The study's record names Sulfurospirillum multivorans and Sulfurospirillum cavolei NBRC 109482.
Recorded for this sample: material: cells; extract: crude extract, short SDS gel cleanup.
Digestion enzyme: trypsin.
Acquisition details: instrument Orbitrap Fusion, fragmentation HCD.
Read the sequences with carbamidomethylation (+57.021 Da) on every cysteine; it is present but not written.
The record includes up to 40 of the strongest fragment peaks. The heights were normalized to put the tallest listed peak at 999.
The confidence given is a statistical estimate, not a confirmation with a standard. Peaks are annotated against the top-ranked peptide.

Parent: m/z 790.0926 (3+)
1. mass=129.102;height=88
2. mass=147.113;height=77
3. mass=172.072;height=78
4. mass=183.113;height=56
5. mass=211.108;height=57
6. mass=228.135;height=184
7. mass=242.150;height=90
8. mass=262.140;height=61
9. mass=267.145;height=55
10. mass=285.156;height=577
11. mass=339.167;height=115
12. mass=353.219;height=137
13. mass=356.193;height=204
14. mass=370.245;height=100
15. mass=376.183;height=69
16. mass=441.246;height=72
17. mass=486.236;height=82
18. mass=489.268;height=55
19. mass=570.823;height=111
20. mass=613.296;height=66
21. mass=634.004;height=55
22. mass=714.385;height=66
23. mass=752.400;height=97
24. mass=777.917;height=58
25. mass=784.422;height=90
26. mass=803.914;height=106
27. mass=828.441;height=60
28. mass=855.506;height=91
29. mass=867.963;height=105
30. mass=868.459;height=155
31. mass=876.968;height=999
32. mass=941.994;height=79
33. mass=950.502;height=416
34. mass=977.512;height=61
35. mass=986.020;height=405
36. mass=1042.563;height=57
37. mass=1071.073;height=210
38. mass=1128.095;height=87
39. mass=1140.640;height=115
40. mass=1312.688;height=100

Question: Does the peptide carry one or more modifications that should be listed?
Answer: No reportable modification.

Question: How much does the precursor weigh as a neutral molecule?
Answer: Mass (neutral) 2367.256 Da, computed as (m/z − 1.00728) × 3.

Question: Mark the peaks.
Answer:
- 147.113: y1
- 262.140: y2
- 376.183: y3
- 489.268: y4
- 855.506: y7
- 1140.640: y10
- 570.823: y10++
- 1312.688: y12
- 777.917: y14++
- 828.441: y15++
- 876.968: y16++
- 950.502: y17++
- 986.020: y18++
- 1042.563: y19++
- 1071.073: y20++
- 714.385: y20+++
- 1128.095: y21++
- 752.400: y21+++
- 228.135: b2
- 285.156: b3
- 129.102: y1-H2O
- 867.963: y16-H2O++
- 868.459: y16-NH3++
- 941.994: y17-NH3++
- 977.512: y18-NH3++
- 211.108: b2-NH3
- 267.145: b3-H2O
- 784.422: precursor-NH3+++
- 172.072: int. NG
- 242.150: int. GLA
- 356.193: int. NGLA
- 441.246: int. PTNK
- 613.296: int. PTNKGD

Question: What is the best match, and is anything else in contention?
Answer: INGLAFPTNKGDGLDRPILNDK, probability 99%